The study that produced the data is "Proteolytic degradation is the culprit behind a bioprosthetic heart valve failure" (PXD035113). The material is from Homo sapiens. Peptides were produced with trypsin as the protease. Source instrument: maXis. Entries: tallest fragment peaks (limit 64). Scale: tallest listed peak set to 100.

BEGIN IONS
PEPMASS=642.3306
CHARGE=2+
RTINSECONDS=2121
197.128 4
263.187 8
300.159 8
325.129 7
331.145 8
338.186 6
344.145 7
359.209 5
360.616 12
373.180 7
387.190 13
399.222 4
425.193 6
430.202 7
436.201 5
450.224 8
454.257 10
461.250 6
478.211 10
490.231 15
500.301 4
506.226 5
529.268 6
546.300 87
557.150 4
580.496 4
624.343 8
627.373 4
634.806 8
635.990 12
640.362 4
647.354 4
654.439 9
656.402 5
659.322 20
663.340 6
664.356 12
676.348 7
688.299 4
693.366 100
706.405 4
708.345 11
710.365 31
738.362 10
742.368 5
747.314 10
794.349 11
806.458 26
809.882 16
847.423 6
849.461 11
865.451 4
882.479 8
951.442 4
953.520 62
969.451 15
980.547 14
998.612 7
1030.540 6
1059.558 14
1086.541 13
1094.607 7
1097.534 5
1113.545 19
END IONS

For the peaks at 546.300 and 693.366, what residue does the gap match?
Subtraction gives 147.066, which matches the residue mass of phenylalanine (F) (147.068).

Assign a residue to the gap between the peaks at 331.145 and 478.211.
The peaks are 147.066 apart, matching phenylalanine (F) with residue mass 147.068.

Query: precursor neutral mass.
The calculation (m/z − 1.00728) × 2 returns 1282.647 Da.

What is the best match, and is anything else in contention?
GLC[+57.0215]FLFGSNLR (secure)

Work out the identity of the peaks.
546.300 y5 | 693.366 y6 | 806.458 y7 | 953.520 y8 | 1113.545 y9 | 331.145 b3 | 478.211 b4 | 738.362 b6 | 529.268 y5-NH3 | 676.348 y6-NH3 | 338.186 y6-H2O²⁺ | 710.365 a6

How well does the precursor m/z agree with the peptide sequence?
Since the calculated m/z is 642.3319, the error works out to -2.0 ppm.

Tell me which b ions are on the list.
b3, b4 and b6.

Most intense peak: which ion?
The ion y6 accounts for m/z 693.366: the last 6 residues (FGSNLR), charge 1+.

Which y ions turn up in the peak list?
y5, y6, y7, y8 and y9.